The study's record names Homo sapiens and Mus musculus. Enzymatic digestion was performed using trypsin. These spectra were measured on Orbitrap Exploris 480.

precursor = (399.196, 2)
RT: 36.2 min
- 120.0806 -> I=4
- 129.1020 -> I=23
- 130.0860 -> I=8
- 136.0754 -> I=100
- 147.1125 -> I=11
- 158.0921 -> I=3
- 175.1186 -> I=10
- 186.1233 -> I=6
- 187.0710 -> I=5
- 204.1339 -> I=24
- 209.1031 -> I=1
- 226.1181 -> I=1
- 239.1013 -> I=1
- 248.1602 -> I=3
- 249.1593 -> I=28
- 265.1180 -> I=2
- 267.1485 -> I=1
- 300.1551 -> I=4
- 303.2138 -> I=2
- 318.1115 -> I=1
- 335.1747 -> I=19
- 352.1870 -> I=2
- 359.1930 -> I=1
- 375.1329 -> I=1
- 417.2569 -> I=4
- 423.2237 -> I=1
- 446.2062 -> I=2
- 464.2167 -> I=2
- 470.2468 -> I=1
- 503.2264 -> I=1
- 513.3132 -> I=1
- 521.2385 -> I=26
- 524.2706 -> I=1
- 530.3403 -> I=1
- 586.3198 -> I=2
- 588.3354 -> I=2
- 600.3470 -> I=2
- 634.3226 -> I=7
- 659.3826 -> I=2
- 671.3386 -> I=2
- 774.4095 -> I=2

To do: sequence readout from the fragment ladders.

Precursor: m/z 399.196; charge: 2+; neutral mass: 796.377 Da.

y ladder as read from the C-terminus, with water plus a proton (19.018) as the base:
y1 147.1125: +128.0947 = K
y2 204.1339: +57.0214 = G
y3 335.1747: +131.0408 = M
y4 464.2167: +129.0420 = E
y5 521.2385: +57.0218 = G
y6 634.3226: +113.0841 = L/I
Step from the final y ion to the whole peptide (MH+): 163.06 = Y

This spectrum was matched to YIGEMGK, which has a computed mass of 796.379 Da. The steps do not tell L from I, so the letters chosen there are not shown by the ladders.

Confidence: very high
Annotation: y1 (147.11), y2 (204.13), y3 (335.17), y4 (464.22), y5 (521.24), y6 (634.32), y1-H2O (129.10), y1-NH3 (130.09), y2-H2O (186.12), y4-H2O (446.21), y5-H2O (503.23), a2 (249.16), internal GE (187.07), internal IGE (300.16), internal GEM (318.11), internal GEMG (375.13), imm. Y (136.08)